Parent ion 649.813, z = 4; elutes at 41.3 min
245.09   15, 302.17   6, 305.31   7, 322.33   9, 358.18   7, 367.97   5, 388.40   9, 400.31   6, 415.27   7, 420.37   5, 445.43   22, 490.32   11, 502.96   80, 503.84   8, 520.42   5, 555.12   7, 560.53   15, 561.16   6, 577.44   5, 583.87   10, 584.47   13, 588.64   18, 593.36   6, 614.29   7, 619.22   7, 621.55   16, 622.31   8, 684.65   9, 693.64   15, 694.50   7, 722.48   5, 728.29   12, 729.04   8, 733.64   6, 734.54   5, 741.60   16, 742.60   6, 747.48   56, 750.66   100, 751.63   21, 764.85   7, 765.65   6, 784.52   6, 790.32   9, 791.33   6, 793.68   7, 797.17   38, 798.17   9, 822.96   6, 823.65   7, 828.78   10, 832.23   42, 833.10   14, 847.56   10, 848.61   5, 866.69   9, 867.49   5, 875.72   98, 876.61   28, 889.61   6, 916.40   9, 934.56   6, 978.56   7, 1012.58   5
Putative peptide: (ac)-ADEGK(itraq8)SYNEHDDRVSFPQR
Posterior probability: 0.99
Mods: acetylation on the N-terminus and an iTRAQ 8-plex tag on K5; Formula: C103[13C]7H166N33[15N]O39; Monoisotopic mass: 2595.2257 Da; Share of listed intensity explained: 59%; Bond coverage: 12 of 18; Order not fixed by the main ion series: E9-H10, R13-F16, P17-R19
Fragment assignments: 750.66: y12²⁺; 875.72: y14²⁺; 502.96: y8²⁺; 747.48: y16³⁺; 832.23: y13²⁺; 797.17: b11²⁺; 445.43: y7²⁺; 693.64: y11²⁺; 560.53: y9²⁺; 728.29: y15³⁺; 828.78: y18³⁺; 847.56: b5; 790.32: y17³⁺; 916.40: b6-H2O; 358.18: b3; 415.27: b4; 400.31: y3; 889.61: y7; 934.56: b6; 848.61: b5 13C

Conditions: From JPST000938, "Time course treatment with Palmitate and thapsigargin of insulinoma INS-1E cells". Organism: Rattus rattus. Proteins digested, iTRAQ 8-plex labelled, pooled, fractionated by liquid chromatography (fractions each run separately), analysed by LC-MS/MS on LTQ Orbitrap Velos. Sample conditions: material: INS-1E insulinoma cells; strain: INS-1E. Digestion enzyme: trypsin. Instrument and fragmentation method: LTQ Orbitrap Velos, CID. Fragment tolerance: 0.5 m/z.